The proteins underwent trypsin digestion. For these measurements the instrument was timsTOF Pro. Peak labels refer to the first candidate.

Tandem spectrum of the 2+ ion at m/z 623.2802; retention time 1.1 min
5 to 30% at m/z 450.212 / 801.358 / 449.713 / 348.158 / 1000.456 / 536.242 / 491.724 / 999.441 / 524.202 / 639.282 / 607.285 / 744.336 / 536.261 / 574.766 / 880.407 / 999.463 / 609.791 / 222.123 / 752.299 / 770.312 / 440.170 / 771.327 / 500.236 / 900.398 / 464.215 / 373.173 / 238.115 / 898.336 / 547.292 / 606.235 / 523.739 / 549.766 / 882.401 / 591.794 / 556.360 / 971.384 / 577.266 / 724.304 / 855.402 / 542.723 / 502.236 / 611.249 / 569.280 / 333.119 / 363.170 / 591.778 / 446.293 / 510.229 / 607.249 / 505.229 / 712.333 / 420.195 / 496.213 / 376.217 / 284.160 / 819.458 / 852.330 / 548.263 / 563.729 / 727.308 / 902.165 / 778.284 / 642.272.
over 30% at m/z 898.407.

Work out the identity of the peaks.
y(8) 898.407; y(7) 801.358; y(8)^2+ 449.713; b(3) 348.158; y(4) 536.242; y(9)-NH3^2+ 491.724; b(6) 639.282; y(5) 607.285; y(6) 744.336; y(8)-H2O 880.407; y(9) 999.463; y(9)^2+ 500.236; y(10)^2+ 549.766; b(9) 971.384; b(5) 502.236; AC[Carbamidomethyl]T internal 333.119; y(3) 376.217; b(3)-CH4SO 284.160; b(8)-H2O 852.330; y(6)-NH3 727.308

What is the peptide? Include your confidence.
#1 M[Oxidation]VTPGHAC[Carbamidomethyl]TQK [confident, 99%]

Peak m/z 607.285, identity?
m/z: 607.285 | Ion: y(5) | Description: the last 5 residues (ACTQK), charge 1+

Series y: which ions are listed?
y3, y4, y5, y6, y7, y8, y9 and y10.

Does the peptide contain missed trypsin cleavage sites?
No.

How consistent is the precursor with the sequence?
The expected m/z is 623.2894, making the error -14.7 ppm.